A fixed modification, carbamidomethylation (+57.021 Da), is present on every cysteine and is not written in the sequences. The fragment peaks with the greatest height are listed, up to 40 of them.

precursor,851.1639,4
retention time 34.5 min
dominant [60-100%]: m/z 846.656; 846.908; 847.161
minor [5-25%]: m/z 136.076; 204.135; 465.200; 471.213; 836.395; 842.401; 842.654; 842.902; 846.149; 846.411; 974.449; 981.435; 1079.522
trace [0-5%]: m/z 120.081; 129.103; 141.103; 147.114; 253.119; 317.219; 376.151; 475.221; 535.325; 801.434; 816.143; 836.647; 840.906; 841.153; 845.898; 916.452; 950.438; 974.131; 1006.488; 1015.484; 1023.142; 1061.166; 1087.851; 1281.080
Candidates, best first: {"[Acetyl]-VVRPDSELGERPPEDNQSFQYDHEAFLGK": "90%"}
Explained intensity: 73%
Bonds covered: 8 of 28
Source protein: Reticulocalbin-1 (RCN1, Q15293)
Fragment annotation:
- 147.114: y1
- 204.135: y2
- 317.219: y3
- 535.325: y5
- 801.434: y7
- 916.452: y8
- 1079.522: y9
- 842.401: y14++
- 129.103: y1-H2O
- 1015.484: b18-H2O++
- 846.656: prec-H2O++++
- 846.908: prec-NH3++++
- 120.081: immonium F
- 136.076: immonium Y
- 842.902: y14++ M+1
- 847.161: prec-NH3++++ M+1

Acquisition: The analysed material came from Homo sapiens. The proteins underwent trypsin digestion. Fragment ions were generated by HCD.